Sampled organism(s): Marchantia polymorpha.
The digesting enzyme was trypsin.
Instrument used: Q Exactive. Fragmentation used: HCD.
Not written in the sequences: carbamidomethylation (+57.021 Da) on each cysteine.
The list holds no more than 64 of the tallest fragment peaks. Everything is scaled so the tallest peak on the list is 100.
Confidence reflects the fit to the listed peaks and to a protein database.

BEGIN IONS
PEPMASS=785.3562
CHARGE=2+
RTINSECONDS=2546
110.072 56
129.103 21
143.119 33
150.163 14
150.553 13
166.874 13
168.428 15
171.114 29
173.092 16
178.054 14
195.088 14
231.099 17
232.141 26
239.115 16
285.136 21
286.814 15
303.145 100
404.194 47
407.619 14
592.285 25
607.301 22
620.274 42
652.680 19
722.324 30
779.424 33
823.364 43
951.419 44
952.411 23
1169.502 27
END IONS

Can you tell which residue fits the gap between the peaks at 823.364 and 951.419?
Gap 128.055: glutamine (Q), residue mass 128.059.

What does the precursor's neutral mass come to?
The calculation (m/z − 1.00728) × 2 returns 1568.698 Da.

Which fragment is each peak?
{"143.119": "a2", "171.114": "b2", "232.141": "y2", "607.301": "y5", "722.324": "y6", "823.364": "y7", "951.419": "y8", "1169.502": "y10"}

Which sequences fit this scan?
AVTESMQTDNNFGR (near certain)